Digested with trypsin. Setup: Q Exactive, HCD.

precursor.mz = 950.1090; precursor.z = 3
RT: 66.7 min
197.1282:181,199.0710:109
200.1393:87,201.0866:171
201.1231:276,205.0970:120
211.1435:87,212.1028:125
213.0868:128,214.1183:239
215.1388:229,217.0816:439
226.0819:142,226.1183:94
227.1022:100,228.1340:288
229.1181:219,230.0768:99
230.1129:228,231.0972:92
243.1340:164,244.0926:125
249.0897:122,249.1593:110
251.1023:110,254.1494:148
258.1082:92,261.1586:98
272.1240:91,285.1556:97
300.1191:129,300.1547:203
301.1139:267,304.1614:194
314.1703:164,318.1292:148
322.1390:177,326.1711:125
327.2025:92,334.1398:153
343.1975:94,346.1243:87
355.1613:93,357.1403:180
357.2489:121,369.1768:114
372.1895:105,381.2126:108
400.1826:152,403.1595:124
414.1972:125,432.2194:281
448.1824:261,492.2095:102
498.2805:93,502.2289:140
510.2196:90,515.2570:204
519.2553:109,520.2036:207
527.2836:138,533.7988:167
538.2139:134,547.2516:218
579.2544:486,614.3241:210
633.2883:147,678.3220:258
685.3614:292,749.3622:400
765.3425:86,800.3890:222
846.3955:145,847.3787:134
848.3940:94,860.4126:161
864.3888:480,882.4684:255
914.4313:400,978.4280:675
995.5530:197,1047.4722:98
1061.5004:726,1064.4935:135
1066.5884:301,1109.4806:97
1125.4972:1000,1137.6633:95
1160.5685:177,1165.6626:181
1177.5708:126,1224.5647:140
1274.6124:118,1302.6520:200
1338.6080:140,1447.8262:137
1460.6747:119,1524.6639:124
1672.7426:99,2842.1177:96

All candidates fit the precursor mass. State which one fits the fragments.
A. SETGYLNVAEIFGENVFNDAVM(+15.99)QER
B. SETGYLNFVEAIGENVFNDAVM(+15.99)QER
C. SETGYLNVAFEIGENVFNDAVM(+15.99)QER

Candidate A.

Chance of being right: 99%
What each peak is: 199.07 b2-H2O | 217.08 b2 | 285.16 internal-NVA | 300.12 b3-H2O | 300.15 internal-VAE | 301.11 internal-GEN | 304.16 y2 | 314.17 internal-AEI | 318.13 b3 | 322.14 internal-TGY | 327.20 internal-LNV | 334.14 internal-FGE | 357.14 b4-H2O | 400.18 internal-GENV | 414.20 internal-NVAE | 432.22 y3 | 448.18 internal-FGEN | 510.22 a5 | 515.26 y4-CH4SO | 520.20 b5-H2O | 538.21 b5 | 579.25 y4 | 614.32 y5-CH4SO | 633.29 b6-H2O | 678.32 y5 | 685.36 y6-CH4SO | 749.36 y6 | 765.34 b7 | 800.39 y7-CH4SO | 846.40 b8-H2O | 847.38 b8-NH3 | 864.39 y7 | 914.43 y8-CH4SO | 978.43 y8 | 1061.50 y9-CH4SO | 1064.49 b10 | 1125.50 y9 | 1160.57 y10-CH4SO | 1177.57 b11 | 1224.56 y10 | 1274.61 y11-CH4SO | 1338.61 y11 | 1460.67 y13-CH4SO | 1524.66 y13